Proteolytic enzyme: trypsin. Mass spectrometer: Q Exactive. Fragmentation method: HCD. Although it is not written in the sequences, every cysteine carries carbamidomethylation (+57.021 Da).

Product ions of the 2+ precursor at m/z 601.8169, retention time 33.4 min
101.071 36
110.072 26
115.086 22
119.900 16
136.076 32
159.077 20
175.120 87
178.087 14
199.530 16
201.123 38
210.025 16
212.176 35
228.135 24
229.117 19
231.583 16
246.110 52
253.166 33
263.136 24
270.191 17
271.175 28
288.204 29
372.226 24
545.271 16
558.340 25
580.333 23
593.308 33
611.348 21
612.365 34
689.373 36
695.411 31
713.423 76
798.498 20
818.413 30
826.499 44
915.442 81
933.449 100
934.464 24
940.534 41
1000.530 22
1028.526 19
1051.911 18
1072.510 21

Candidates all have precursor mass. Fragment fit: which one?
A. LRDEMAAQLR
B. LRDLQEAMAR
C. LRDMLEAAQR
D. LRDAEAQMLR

Chosen: A (LRDEMAAQLR). The b and y ions that match come to 10 for A, 6 for B, 6 for C and 8 for D.

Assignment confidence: very strong
Annotation: 101.071 is Imm-Q, 175.120 is y1, 253.166 is b2-NH3, 270.191 is b2, 271.175 is y2-NH3, 288.204 is y2, 545.271 is y9++, 558.340 is y5, 593.308 is parent-NH3++, 689.373 is y6, 818.413 is y7, 915.442 is b8, 933.449 is y8, 1000.530 is a9, 1028.526 is b9, 1072.510 is y9-NH3